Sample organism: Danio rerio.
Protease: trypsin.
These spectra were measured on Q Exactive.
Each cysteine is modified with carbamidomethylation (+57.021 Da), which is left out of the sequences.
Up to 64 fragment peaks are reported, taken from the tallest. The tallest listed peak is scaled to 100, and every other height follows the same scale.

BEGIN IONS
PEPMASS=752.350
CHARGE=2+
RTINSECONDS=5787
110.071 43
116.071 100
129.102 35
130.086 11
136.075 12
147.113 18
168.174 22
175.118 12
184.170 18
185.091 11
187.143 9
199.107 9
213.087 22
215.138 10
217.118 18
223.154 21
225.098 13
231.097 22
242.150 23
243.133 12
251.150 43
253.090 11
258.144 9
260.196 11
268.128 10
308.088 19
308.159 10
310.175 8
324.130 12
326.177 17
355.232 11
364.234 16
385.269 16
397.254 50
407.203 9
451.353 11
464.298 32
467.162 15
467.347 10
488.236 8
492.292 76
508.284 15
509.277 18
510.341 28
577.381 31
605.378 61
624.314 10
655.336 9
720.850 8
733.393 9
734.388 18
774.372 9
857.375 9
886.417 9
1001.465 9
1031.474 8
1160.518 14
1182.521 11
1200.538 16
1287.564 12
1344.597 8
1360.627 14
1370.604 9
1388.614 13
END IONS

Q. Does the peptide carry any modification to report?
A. None.

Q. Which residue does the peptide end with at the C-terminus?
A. P, that is, proline.

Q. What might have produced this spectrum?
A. ETIEQERQGESTP (near certain)

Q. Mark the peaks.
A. 116.071 -> y1 | 199.107 -> y2-H2O | 213.087 -> b2-H2O | 217.118 -> y2 | 231.097 -> b2 | 326.177 -> b3-H2O | 774.372 -> y7 | 886.417 -> b7 | 1031.474 -> y9 | 1160.518 -> y10 | 1182.521 -> b10-H2O | 1200.538 -> b10 | 1287.564 -> b11 | 1360.627 -> a12 | 1370.604 -> b12-H2O | 1388.614 -> b12

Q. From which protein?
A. Thymosin beta (tmsb, Q9W7M8), residues 33 to 45.